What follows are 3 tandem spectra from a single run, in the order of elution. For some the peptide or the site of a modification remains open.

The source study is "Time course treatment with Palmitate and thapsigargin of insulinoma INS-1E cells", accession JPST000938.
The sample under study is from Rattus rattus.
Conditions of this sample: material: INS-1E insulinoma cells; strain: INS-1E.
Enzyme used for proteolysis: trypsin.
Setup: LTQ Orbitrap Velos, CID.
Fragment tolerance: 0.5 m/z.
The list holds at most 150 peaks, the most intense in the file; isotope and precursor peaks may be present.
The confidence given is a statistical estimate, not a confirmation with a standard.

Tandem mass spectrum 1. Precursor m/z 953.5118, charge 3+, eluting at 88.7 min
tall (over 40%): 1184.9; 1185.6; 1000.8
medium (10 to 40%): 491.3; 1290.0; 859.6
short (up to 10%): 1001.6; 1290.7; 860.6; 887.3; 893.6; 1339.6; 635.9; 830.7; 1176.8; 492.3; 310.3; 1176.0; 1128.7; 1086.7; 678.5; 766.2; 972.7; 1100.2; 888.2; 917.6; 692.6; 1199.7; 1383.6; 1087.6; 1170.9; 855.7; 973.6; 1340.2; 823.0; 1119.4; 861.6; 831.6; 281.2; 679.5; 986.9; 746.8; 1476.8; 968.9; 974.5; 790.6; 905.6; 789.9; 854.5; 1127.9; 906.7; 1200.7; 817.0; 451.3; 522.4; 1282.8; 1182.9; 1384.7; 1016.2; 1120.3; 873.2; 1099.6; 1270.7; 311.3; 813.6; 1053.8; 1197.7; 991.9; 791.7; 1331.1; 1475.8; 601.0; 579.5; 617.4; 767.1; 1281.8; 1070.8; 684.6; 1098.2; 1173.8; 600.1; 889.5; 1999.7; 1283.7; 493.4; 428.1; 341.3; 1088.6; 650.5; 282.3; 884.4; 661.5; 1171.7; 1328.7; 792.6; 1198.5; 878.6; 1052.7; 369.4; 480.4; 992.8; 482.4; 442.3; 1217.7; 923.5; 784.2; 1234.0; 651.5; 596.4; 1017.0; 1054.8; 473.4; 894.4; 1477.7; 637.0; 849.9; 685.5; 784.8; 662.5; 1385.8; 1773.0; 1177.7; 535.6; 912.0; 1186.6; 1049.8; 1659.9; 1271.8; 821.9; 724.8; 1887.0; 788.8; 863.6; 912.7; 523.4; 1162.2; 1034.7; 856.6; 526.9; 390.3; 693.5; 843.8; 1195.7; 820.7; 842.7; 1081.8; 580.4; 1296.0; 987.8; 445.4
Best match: no confident match

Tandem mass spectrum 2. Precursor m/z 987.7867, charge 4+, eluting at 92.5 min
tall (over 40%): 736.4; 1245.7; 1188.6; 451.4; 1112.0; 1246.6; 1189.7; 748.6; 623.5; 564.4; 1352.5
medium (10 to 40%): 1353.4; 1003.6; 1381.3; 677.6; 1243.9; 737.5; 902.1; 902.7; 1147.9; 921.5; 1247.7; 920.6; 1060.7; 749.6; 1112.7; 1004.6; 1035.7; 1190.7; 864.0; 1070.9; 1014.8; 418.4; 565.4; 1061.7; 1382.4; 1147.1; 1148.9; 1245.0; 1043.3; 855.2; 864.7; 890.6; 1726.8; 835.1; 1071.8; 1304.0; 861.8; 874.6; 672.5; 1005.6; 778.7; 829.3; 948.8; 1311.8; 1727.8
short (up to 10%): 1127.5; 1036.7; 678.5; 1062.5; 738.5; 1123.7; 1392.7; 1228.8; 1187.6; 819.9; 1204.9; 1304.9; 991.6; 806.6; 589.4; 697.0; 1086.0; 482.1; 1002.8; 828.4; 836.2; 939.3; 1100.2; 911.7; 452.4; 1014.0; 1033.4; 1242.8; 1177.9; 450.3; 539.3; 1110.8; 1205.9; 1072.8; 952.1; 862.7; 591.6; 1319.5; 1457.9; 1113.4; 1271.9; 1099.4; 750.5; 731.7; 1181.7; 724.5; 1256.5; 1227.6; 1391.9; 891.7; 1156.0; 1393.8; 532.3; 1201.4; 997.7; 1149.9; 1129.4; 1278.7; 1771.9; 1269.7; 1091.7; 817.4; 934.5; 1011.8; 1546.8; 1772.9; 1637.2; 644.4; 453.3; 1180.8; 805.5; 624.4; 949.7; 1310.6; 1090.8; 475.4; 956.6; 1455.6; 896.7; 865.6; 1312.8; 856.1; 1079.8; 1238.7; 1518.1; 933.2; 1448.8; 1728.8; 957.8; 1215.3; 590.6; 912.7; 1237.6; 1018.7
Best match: [+304.2054]-LGGGM[+15.9949]PGLGQGPPTDAPAVDTAEQVYISSLALLK[+304.2054] (prob. 0.99)
Fragment matches: b1 at 418.4, y1 at 451.4, y1 M+1 at 452.4, b2 at 475.4, b3 at 532.3, y2 at 564.4, y2 M+1 at 565.4, b4 at 589.4, b11 2+ at 623.5, y3 at 677.6, y3 M+1 at 678.5, b5 at 736.4, b5 M+1 at 737.5, y4 at 748.6, y4 M+1 at 749.6, y5 at 861.8, y5 M+1 at 862.7, b7 at 890.6, b7 M+1 at 891.7, y14 2+ at 920.6, y6 at 948.8, y6 M+1 at 949.7, b19 2+ at 997.7, b8 at 1003.6, b8 M+1 at 1004.6, y7 at 1035.7, y7 M+1 at 1036.7, b9 at 1060.7, b9 M+1 at 1061.7, y18 2+ at 1112.0, y19 2+ at 1147.1, b10 at 1188.6, b10 M+1 at 1189.7, y20 2+ at 1204.9, b11 at 1245.7, b11 M+1 at 1246.6, b24 2+ at 1269.7, y22 2+ at 1304.0, y9 at 1311.8, y9 M+1 at 1312.8, y23 2+ at 1352.5, b16 at 1726.8, b16 M+1 at 1727.8

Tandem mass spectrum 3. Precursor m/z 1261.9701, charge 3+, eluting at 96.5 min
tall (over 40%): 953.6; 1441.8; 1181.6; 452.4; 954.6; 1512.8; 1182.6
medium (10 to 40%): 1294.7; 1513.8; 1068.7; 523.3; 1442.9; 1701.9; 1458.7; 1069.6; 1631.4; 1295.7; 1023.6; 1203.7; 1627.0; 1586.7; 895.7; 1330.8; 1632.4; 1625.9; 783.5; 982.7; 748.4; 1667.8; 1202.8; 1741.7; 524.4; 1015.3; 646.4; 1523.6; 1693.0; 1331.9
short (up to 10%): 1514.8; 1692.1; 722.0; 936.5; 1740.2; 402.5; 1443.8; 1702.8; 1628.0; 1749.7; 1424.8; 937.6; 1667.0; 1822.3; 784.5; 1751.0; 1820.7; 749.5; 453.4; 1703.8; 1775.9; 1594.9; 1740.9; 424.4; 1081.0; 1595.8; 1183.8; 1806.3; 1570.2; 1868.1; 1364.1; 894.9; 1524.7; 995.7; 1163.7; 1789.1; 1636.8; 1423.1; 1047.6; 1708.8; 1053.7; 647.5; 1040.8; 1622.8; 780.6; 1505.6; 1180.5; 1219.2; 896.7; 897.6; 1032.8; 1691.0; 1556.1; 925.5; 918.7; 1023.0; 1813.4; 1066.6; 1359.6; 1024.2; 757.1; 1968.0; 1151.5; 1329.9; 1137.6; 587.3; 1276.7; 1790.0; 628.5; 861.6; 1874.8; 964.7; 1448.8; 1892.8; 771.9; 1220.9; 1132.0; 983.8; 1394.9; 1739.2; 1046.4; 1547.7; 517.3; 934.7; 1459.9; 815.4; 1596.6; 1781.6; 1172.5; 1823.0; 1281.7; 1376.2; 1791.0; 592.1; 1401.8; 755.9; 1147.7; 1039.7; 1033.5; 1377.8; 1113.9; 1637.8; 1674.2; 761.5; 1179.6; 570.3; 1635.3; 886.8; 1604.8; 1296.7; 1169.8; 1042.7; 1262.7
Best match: [+304.2054]-FAPQFSGYQQQDSQELLAFILDGLHEDLNR (prob. 0.99)
Fragment matches: y3 at 402.5, a1 at 424.4, b1 at 452.4, b1 M+1 at 453.4, y4 at 517.3, b2 at 523.3, b2 M+1 at 524.4, y5 at 646.4, y5 M+1 at 647.5, b4 at 748.4, b4 M+1 at 749.5, y6 at 783.5, y6 M+1 at 784.5, b5 at 895.7, y16 2+ at 934.7, y8-NH3 at 936.5, y8 at 953.6, y8 M+1 at 954.6, b6 at 982.7, b6 M+1 at 983.8, b15 2+ at 1023.6, b7 at 1039.7, y9 at 1068.7, y9 M+1 at 1069.6, y10 at 1181.6, y10 M+1 at 1182.6, b8 at 1202.8, y11-H2O at 1276.7, y11 at 1294.7, y11 M+1 at 1295.7, b9 at 1330.8, b9 M+1 at 1331.9, y24 2+ at 1401.8, y12-NH3 at 1424.8, y12 at 1441.8, y12 M+1 at 1442.9, b10 at 1458.7, b10 M+1 at 1459.9, y13 at 1512.8, y13 M+1 at 1513.8, b11 at 1586.7, y14 at 1625.9, y14 M+1 at 1627.0, y28 2+ at 1631.4, y29 2+ at 1667.0, b27 2+ at 1692.1, b12 at 1701.9, b12 M+1 at 1702.8, y16 at 1868.1